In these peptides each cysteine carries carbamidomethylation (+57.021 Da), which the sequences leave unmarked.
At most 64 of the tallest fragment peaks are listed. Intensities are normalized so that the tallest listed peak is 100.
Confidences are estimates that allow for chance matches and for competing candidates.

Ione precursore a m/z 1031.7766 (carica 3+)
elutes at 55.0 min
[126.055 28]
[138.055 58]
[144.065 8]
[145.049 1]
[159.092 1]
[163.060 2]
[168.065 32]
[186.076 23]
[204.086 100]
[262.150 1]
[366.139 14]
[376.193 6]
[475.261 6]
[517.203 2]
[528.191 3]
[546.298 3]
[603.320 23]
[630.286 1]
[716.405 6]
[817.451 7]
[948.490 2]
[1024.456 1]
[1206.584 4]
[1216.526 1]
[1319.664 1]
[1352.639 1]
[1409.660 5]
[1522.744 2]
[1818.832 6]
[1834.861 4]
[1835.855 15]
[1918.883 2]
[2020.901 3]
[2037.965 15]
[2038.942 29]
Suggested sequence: WTNDLGSN(HexNAc3Hex4)MTIGAVNSR
Posterior probability: 0.90
Mods: an N-glycan of composition HexNAc3Hex4 on N8
Theoretical neutral mass: 3092.3126 Da
Error: -1.5 ppm
Matched intensity: 83%
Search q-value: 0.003
Species: Gallus gallus
Residues whose order the peaks leave open: W1-D4, G6-N8, S16-R17
Ion assignments: 204.086 = HexNAc oxonium; 138.055 = HexNAc fragment oxonium; 168.065 = HexNAc-2H2O oxonium; 2038.942 = Y1; 603.320 = y6; 186.076 = HexNAc-H2O oxonium; 1835.855 = Y0; 366.139 = HexHexNAc oxonium; 144.065 = HexNAc fragment oxonium; 817.451 = y8; 716.405 = y7; 376.193 = y3; 475.261 = y4; 1206.584 = y12; 528.191 = Hex2HexNAc oxonium; 546.298 = y5; 517.203 = b4; 948.490 = y9; 630.286 = b5; 1319.664 = y13; 262.150 = y2; 159.092 = W immonium; 1216.526 = b11-NH3

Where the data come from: Species listed for the study: Homo sapiens and Mus musculus. Cleavage enzyme: trypsin. Run on Q Exactive.